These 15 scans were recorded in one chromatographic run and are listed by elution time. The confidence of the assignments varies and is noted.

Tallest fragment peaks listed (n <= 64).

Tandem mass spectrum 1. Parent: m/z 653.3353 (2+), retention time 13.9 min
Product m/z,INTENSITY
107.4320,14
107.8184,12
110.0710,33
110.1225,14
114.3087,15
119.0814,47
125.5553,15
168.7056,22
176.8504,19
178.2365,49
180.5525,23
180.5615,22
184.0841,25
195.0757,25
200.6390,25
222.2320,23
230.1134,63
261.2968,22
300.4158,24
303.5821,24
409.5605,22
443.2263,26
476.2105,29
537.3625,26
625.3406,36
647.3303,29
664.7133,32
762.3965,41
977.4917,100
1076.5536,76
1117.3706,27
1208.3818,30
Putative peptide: [+229.1629]-VREDTWPSS
Reliability: 0.60
Identified fragments: 476.2105 = y(4)

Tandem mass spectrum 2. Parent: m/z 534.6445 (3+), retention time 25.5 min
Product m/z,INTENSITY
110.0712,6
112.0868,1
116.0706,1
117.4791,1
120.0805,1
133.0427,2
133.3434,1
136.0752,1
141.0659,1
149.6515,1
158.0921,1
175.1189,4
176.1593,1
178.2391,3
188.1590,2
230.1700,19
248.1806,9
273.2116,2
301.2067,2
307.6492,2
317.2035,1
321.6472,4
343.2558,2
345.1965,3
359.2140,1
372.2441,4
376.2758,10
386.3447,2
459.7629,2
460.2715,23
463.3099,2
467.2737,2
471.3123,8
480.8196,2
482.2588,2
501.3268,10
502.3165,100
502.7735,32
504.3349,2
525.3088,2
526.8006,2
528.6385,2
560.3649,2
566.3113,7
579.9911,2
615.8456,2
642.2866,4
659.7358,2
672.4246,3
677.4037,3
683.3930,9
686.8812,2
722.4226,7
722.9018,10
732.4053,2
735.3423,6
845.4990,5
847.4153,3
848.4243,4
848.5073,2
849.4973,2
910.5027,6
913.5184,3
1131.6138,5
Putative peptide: [+229.1629]-AAVPDAVGK[+229.1629]C[+57.0215]R
Reliability: 0.99
Elemental formula: C63[13C]8H122N18[15N]2O19S; Calculated monoisotopic mass: 1600.9125 Da
Identified fragments: 175.1189 = y(1) | 460.2715 = y(6) 2+ | 1131.6138 = y(8) | 566.3113 = y(8) 2+ | 615.8456 = y(9) 2+ | 301.2067 = b(1) | 372.2441 = b(2) | 471.3123 = b(3) | 683.3930 = b(5) | 158.0921 = y(1)-NH3 | 732.4053 = y(4)-NH3 | 273.2116 = a(1) | 528.6385 = precursor-H2O 3+ | 112.0868 = immonium R-NH3 | 133.0427 = immonium C(cam) | 230.1700 = cleaved tag

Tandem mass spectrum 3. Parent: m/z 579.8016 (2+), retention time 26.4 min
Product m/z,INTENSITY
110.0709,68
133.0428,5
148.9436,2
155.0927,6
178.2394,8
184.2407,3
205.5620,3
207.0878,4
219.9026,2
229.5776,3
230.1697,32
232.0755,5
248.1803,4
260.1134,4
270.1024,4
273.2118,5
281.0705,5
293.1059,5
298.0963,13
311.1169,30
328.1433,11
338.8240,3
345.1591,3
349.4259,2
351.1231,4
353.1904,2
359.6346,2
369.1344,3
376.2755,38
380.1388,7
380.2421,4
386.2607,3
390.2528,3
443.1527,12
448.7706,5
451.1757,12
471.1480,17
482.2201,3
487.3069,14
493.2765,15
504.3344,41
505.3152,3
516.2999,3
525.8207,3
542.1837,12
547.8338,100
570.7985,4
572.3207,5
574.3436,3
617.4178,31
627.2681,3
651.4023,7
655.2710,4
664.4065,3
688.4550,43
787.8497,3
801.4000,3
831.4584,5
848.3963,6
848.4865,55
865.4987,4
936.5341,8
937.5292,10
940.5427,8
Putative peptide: [+42.0106]-MHC[+57.0215]AIQK[+229.1629]
Reliability: 0.99
Elemental formula: C46[13C]4H84N13[15N]O13S2; Calculated monoisotopic mass: 1157.5888 Da; Protein: gamma-butyrobetaine dioxygenase (BBOX1, A0ABI7XT10)
Identified fragments: 376.2755 = y(1) | 504.3344 = y(2) | 617.4178 = y(3) | 688.4550 = y(4) | 848.4865 = y(5) | 493.2765 = y(6) 2+ | 311.1169 = b(2) | 471.1480 = b(3) | 542.1837 = b(4) | 655.2710 = b(5) | 487.3069 = y(2)-NH3 | 831.4584 = y(5)-NH3 | 293.1059 = b(2)-H2O | 443.1527 = a(3) | 570.7985 = precursor-H2O 2+ | 232.0755 = int(C[+57.0215]A) | 270.1024 = int(HC[+57.0215]-CO) | 298.0963 = int(HC[+57.0215]) | 345.1591 = int(C[+57.0215]AI) | 369.1344 = int(HC[+57.0215]A) | 482.2201 = int(HC[+57.0215]AI) | 110.0709 = immonium H | 133.0428 = immonium C(cam) | 230.1697 = cleaved tag

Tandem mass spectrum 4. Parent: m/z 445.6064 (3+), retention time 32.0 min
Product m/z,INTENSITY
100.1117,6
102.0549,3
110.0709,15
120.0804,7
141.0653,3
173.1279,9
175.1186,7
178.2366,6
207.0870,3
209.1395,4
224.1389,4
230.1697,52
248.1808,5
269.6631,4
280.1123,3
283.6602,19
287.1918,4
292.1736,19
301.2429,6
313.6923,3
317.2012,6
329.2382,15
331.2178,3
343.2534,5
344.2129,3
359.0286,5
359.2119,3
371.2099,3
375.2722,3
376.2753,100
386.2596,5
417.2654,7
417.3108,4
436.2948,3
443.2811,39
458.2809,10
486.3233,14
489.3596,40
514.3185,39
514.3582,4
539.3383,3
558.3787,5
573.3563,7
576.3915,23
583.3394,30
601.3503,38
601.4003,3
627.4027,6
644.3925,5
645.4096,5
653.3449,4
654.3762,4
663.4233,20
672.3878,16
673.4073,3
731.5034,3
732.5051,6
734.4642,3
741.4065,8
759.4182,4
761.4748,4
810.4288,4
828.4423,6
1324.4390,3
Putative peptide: [+229.1629]-VNASASSLK[+229.1629]
Reliability: 0.99
Elemental formula: C52[13C]8H105N13[15N]2O18; Calculated monoisotopic mass: 1333.7971 Da; Protein: Fascin (FSCN1, A0ABI7WIB7)
Identified fragments: 376.2753 = y(1) | 489.3596 = y(2) | 576.3915 = y(3) | 663.4233 = y(4) | 734.4642 = y(5) | 329.2382 = b(1) | 443.2811 = b(2) | 514.3185 = b(3) | 601.3503 = b(4) | 672.3878 = b(5) | 759.4182 = b(6) | 558.3787 = y(3)-H2O | 645.4096 = y(4)-H2O | 583.3394 = b(4)-H2O | 654.3762 = b(5)-H2O | 741.4065 = b(6)-H2O | 828.4423 = b(7)-H2O | 301.2429 = a(1) | 486.3233 = a(3) | 573.3563 = a(4) | 644.3925 = a(5) | 230.1697 = cleaved tag

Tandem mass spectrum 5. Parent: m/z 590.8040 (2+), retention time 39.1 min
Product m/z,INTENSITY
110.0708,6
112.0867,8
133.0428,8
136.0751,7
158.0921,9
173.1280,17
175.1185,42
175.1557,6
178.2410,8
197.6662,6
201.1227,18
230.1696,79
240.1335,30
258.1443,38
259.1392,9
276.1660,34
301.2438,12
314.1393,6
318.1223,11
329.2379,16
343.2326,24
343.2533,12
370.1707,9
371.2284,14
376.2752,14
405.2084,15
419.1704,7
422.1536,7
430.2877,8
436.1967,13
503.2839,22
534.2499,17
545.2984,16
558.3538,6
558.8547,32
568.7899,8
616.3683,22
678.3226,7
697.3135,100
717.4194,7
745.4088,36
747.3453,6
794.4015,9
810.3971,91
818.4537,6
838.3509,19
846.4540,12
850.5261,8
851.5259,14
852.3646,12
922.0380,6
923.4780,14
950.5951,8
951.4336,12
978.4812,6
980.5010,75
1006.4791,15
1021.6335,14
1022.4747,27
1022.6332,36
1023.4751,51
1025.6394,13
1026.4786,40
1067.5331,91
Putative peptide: [+229.1629]-LC[+57.0215]LETC[+57.0215]R
Reliability: 0.99
Elemental formula: C45[13C]4H86N13[15N]O15S2; Calculated monoisotopic mass: 1179.5943 Da; Protein: Transporter (SLC6A18, A0ABI7VSZ6)
Identified fragments: 175.1185 = y(1) | 436.1967 = y(3) | 678.3226 = y(5) | 838.3509 = y(6) | 343.2533 = b(1) | 503.2839 = b(2) | 616.3683 = b(3) | 745.4088 = b(4) | 846.4540 = b(5) | 1006.4791 = b(6) | 158.0921 = y(1)-NH3 | 318.1223 = y(2)-NH3 | 419.1704 = y(3)-NH3 | 717.4194 = a(4) | 112.0867 = immonium R-NH3 | 133.0428 = immonium C(cam) | 230.1696 = cleaved tag

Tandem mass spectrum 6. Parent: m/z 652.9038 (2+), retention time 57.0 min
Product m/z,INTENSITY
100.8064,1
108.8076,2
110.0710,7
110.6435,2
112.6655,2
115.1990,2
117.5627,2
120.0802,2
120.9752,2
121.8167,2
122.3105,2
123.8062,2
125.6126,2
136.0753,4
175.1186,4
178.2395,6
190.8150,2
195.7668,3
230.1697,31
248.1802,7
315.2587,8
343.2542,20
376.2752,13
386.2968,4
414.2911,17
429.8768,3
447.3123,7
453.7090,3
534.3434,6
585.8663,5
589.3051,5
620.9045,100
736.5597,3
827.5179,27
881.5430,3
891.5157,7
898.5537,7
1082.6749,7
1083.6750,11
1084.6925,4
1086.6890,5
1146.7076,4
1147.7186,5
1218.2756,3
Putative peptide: [+229.1629]-LAPM[+15.9949]LSAK[+229.1629]
Reliability: 0.99
Elemental formula: C53[13C]8H107N11[15N]2O15S; Calculated monoisotopic mass: 1303.7939 Da; Protein: Transaldolase (TALDO1, A0ABI7W701)
Identified fragments: 376.2752 = y(1) | 447.3123 = y(2) | 534.3434 = y(3) | 891.5157 = y(6) | 343.2542 = b(1) | 414.2911 = b(2) | 827.5179 = y(6)-CH4SO | 898.5537 = y(7)-CH4SO | 315.2587 = a(1) | 386.2968 = a(2) | 620.9045 = precursor-CH4SO 2+ | 230.1697 = cleaved tag

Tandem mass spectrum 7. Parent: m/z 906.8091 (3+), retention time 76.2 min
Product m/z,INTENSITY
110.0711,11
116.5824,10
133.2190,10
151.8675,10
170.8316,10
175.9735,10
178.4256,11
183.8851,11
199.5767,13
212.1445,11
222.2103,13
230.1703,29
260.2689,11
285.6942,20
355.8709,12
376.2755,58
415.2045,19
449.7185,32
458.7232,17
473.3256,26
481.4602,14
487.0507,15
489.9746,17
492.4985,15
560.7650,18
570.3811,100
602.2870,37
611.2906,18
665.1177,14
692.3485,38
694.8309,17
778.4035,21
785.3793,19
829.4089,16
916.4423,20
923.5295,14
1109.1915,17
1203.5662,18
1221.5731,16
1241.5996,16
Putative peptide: [+229.1629]-METTHSFGTPSISVSTQQPPK[+229.1629]
Reliability: 0.90
Elemental formula: C113[13C]8H194N28[15N]2O38S; Calculated monoisotopic mass: 2717.4100 Da; Protein: LIM zinc-binding domain-containing protein (LPP, A0ABI8AAJ6)
Identified fragments: 376.2755 = y(1) | 473.3256 = y(2) | 570.3811 = y(3) | 285.6942 = y(3) 2+ | 692.3485 = b(4) | 829.4089 = b(5) | 415.2045 = b(5) 2+ | 916.4423 = b(6) | 458.7232 = b(6) 2+ | 560.7650 = b(8) 2+ | 1221.5731 = b(9) | 611.2906 = b(9) 2+ | 449.7185 = b(6)-H2O 2+ | 1203.5662 = b(9)-H2O | 602.2870 = b(9)-H2O 2+ | 110.0711 = immonium H | 230.1703 = cleaved tag

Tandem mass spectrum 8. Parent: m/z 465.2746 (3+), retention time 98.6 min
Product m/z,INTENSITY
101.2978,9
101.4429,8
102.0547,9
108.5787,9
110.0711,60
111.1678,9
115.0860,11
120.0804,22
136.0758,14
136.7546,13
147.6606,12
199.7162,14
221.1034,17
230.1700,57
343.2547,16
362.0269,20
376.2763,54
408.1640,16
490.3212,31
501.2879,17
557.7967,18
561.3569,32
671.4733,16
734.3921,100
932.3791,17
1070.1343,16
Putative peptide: [+229.1629]-LFEDVANK[+229.1629]
Reliability: 0.98
Elemental formula: C58[13C]8H106N12[15N]2O18; Calculated monoisotopic mass: 1392.8019 Da; Protein: Ubiquitin carboxyl-terminal hydrolase 47 (USP47, A0ABI7XNR2)
Identified fragments: 376.2763 = y(1) | 561.3569 = y(3) | 343.2547 = b(1) | 490.3212 = b(2) | 734.3921 = b(4) | 102.0547 = immonium E | 120.0804 = immonium F | 230.1700 = cleaved tag

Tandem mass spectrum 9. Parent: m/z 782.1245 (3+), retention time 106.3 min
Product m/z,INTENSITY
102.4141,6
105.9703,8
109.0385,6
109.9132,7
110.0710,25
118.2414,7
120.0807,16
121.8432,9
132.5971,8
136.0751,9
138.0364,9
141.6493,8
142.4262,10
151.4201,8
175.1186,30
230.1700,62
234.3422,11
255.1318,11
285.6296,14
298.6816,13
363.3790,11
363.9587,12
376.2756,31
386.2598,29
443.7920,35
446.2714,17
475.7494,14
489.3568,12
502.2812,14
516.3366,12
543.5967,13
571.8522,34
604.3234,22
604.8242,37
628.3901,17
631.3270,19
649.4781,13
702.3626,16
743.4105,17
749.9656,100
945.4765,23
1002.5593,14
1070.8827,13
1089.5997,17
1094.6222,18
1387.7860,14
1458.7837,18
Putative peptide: [+229.1629]-K[+229.1629]LADQQLSTVIQDTAVR
Reliability: 0.90
Elemental formula: C96[13C]8H180N26[15N]2O32; Calculated monoisotopic mass: 2343.3528 Da; Protein: sn-1-specific diacylglycerol lipase ABHD11 (ABHD11, A0ABI8A0M6)
Identified fragments: 175.1186 = y(1) | 446.2714 = y(4) | 1002.5593 = y(9) | 1089.5997 = y(10) | 1458.7837 = y(13) | 443.7920 = b(4) 2+ | 571.8522 = b(6) 2+ | 628.3901 = b(7) 2+ | 230.1700 = cleaved tag

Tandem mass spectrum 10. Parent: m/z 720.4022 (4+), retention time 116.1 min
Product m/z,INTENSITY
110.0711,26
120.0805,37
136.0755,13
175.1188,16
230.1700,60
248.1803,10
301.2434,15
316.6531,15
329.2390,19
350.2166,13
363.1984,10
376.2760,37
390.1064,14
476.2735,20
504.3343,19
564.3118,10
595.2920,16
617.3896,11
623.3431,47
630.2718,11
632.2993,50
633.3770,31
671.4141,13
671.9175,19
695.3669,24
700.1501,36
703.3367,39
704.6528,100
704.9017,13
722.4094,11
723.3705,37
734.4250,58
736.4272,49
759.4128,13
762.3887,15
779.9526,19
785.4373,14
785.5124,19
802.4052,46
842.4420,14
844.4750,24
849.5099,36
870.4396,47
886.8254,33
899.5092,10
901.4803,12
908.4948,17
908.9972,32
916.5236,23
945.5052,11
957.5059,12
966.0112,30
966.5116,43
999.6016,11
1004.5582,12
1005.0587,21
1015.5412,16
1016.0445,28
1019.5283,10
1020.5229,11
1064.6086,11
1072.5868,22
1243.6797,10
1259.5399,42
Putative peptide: [+229.1629]-VM[+15.9949]FLLVDEETDK[+229.1629]LHTEQK[+229.1629]
Reliability: 0.99
Elemental formula: C120[13C]12H215N26[15N]3O39S; Calculated monoisotopic mass: 2877.5766 Da; Protein: PDZ domain-containing protein (PDZK1, A0ABI7ZKX1)
Identified fragments: 376.2760 = y(1) | 504.3343 = y(2) | 633.3770 = y(3) | 734.4250 = y(4) | 671.4141 = y(7) 2+ | 908.4948 = y(11) 2+ | 966.0112 = y(12) 2+ | 1015.5412 = y(13) 2+ | 329.2390 = b(1) | 476.2735 = b(2) | 623.3431 = b(3) | 736.4272 = b(4) | 849.5099 = b(5) | 1004.5582 = b(13) 2+ | 957.5059 = y(12)-NH3 2+ | 785.5124 = b(5)-CH4SO | 999.6016 = b(7)-CH4SO | 301.2434 = a(1) | 110.0711 = immonium H | 120.0805 = immonium F | 230.1700 = cleaved tag | 671.9175 = y(7) 2+ isotope | 908.9972 = y(11) 2+ isotope | 966.5116 = y(12) 2+ isotope | 1005.0587 = b(13) 2+ isotope | 1016.0445 = y(13) 2+ isotope

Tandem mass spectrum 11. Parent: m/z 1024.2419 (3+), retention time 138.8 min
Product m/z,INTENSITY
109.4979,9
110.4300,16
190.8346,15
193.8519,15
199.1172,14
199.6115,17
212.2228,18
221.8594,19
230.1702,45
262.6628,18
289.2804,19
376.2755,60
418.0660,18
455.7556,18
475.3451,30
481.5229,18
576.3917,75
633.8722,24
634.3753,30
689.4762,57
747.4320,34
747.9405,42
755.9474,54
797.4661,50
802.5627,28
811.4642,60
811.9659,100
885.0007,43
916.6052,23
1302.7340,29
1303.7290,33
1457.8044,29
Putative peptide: [+229.1629]-LSQERPNVLLNQFPC[+57.0215]ENLLTVK[+229.1629]
Reliability: 0.90
Elemental formula: C131[13C]8H230N34[15N]2O39S; Calculated monoisotopic mass: 3069.7051 Da; Protein: Tubulin--tyrosine ligase-like protein 12 SET-like domain-containing protein (TTLL12, A0ABI7ZRJ5)
Identified fragments: 376.2755 = y(1) | 475.3451 = y(2) | 576.3917 = y(3) | 689.4762 = y(4) | 802.5627 = y(5) | 916.6052 = y(6) | 1302.7340 = y(9) | 633.8722 = b(9) 2+ | 747.4320 = b(11) 2+ | 811.4642 = b(12) 2+ | 885.0007 = b(13) 2+ | 230.1702 = cleaved tag | 634.3753 = b(9) 2+ isotope | 747.9405 = b(11) 2+ isotope | 811.9659 = b(12) 2+ isotope | 1303.7290 = y(9) isotope

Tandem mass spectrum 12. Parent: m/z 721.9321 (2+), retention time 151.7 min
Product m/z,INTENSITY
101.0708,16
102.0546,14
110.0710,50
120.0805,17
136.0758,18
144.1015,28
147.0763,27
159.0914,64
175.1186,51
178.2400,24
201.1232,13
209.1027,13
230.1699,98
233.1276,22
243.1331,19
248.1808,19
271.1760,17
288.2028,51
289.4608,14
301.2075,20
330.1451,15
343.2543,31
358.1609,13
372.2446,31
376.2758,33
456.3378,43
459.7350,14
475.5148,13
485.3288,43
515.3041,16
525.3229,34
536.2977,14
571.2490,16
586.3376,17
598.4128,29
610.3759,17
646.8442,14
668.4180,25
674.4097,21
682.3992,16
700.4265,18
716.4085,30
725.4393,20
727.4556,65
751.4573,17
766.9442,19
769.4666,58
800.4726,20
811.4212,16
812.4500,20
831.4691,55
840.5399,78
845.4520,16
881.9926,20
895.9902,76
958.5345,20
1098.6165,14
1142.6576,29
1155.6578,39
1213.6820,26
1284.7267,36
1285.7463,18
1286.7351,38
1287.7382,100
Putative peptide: [+229.1629]-AALLELWELR
Reliability: 0.99
Elemental formula: C65[13C]4H112N15[15N]O17; Calculated monoisotopic mass: 1441.8496 Da; Protein: Spectrin alpha, non-erythrocytic 1 (SPTAN1, A0ABI8AFI9)
Identified fragments: 175.1186 = y(1) | 288.2028 = y(2) | 716.4085 = y(5) | 845.4520 = y(6) | 958.5345 = y(7) | 1142.6576 = y(9) | 301.2075 = b(1) | 372.2446 = b(2) | 485.3288 = b(3) | 598.4128 = b(4) | 727.4556 = b(5) | 840.5399 = b(6) | 1155.6578 = b(8) | 271.1760 = y(2)-NH3 | 102.0546 = immonium E | 159.0914 = immonium W | 230.1699 = cleaved tag

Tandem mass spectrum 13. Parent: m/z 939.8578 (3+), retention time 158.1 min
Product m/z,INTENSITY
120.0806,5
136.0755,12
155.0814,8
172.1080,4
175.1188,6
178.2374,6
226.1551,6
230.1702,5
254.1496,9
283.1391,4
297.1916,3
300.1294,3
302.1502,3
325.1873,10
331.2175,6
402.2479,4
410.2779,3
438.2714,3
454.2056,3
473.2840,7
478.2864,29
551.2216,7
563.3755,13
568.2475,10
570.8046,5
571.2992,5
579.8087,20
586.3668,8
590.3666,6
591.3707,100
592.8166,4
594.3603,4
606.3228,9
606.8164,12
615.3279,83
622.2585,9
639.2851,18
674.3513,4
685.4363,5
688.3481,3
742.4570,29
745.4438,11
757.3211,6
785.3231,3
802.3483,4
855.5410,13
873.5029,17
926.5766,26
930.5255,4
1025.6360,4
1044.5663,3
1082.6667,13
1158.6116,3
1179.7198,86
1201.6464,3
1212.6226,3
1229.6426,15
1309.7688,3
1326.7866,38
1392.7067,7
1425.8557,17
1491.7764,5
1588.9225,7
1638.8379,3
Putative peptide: [+229.1629]-TFIPGQGNNAYVFPGVALGVIAGGIR
Reliability: 0.99
Elemental formula: C128[13C]4H206N33[15N]O34; Calculated monoisotopic mass: 2816.5540 Da; Protein: Malic enzyme (ME3, A0ABI7YKI8)
Identified fragments: 175.1188 = y(1) | 402.2479 = y(4) | 473.2840 = y(5) | 586.3668 = y(6) | 685.4363 = y(7) | 742.4570 = y(8) | 855.5410 = y(9) | 926.5766 = y(10) | 1082.6667 = y(12) | 1179.7198 = y(13) | 590.3666 = y(13) 2+ | 1326.7866 = y(14) | 1425.8557 = y(15) | 1588.9225 = y(16) | 331.2175 = b(1) | 478.2864 = b(2) | 591.3707 = b(3) | 745.4438 = b(5) | 873.5029 = b(6) | 930.5255 = b(7) | 1044.5663 = b(8) | 1158.6116 = b(9) | 1229.6426 = b(10) | 1392.7067 = b(11) | 1491.7764 = b(12) | 1638.8379 = b(13) | 1309.7688 = y(14)-NH3 | 1212.6226 = b(10)-NH3 | 563.3755 = a(3) | 1201.6464 = a(10) | 155.0814 = int(PG) | 254.1496 = int(PGV) | 283.1391 = int(PGQ) | 300.1294 = int(QGN) | 302.1502 = int(FPG) | 325.1873 = int(PGVA) | 438.2714 = int(PGVAL) | 454.2056 = int(PGQGN) | 568.2475 = int(PGQGNN) | 120.0806 = immonium F | 136.0755 = immonium Y | 230.1702 = cleaved tag

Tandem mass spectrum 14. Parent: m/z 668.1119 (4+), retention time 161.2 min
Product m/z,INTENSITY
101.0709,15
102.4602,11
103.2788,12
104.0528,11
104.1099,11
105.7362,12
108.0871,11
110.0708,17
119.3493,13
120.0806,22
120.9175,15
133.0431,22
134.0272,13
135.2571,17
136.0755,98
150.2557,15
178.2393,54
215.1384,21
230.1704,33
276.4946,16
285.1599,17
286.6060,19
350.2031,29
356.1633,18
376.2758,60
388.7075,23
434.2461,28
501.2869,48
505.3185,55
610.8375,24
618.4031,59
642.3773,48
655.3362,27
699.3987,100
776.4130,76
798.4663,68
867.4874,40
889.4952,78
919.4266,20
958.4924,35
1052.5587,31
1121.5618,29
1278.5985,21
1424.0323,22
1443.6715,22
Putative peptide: [+229.1629]-AEAFQLYQEAAQLDMLLEK[+229.1629]
Reliability: 0.90
Elemental formula: C115[13C]8H195N25[15N]2O36S; Calculated monoisotopic mass: 2668.4188 Da; Protein: Flotillin (FLOT1, A0ABI8A189)
Identified fragments: 376.2758 = y(1) | 505.3185 = y(2) | 618.4031 = y(3) | 501.2869 = b(3) | 776.4130 = b(5) | 889.4952 = b(6) | 1052.5587 = b(7) | 101.0709 = immonium Q | 104.0528 = immonium M | 120.0806 = immonium F | 136.0755 = immonium Y | 230.1704 = cleaved tag

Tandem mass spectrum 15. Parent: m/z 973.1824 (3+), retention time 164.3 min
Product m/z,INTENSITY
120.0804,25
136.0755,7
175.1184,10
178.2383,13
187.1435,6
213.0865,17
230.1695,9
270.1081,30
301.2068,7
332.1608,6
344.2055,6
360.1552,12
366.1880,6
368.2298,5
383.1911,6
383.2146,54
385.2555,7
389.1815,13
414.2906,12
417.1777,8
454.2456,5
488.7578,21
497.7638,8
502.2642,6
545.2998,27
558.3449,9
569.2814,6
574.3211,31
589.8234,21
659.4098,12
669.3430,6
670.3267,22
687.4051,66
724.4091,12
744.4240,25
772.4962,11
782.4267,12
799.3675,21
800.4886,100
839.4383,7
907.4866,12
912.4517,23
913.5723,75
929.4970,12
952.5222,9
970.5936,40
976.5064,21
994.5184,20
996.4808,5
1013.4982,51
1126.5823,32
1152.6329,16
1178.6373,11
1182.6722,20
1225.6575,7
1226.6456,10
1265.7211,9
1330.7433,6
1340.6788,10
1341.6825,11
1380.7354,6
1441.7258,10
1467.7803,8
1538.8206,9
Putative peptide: [+229.1629]-ALC[+57.0215]LLLGPDFFTDVITIETADHAR
Reliability: 0.99
Elemental formula: C129[13C]4H210N31[15N]O39S; Calculated monoisotopic mass: 2916.5258 Da
Identified fragments: 175.1184 = y(1) | 383.2146 = y(3) | 569.2814 = y(5) | 670.3267 = y(6) | 799.3675 = y(7) | 912.4517 = y(8) | 1013.4982 = y(9) | 1126.5823 = y(10) | 1225.6575 = y(11) | 1340.6788 = y(12) | 1441.7258 = y(13) | 301.2068 = b(1) | 414.2906 = b(2) | 574.3211 = b(3) | 687.4051 = b(4) | 800.4886 = b(5) | 913.5723 = b(6) | 970.5936 = b(7) | 1182.6722 = b(9) | 366.1880 = y(3)-NH3 | 996.4808 = y(9)-NH3 | 659.4098 = a(4) | 772.4962 = a(5) | 213.0865 = int(PD) | 270.1081 = int(GPD) | 360.1552 = int(PDF) | 383.1911 = int(LGPD) | 417.1777 = int(GPDF) | 120.0804 = immonium F | 230.1695 = cleaved tag | 1341.6825 = y(12) isotope

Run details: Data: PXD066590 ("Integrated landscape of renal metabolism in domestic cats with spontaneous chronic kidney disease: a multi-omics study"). The analysed material came from Felis catus. Conditions of this sample: material: kidney medulla. Digestion was done with trypsin. The instrument in this experiment was Orbitrap Fusion Lumos.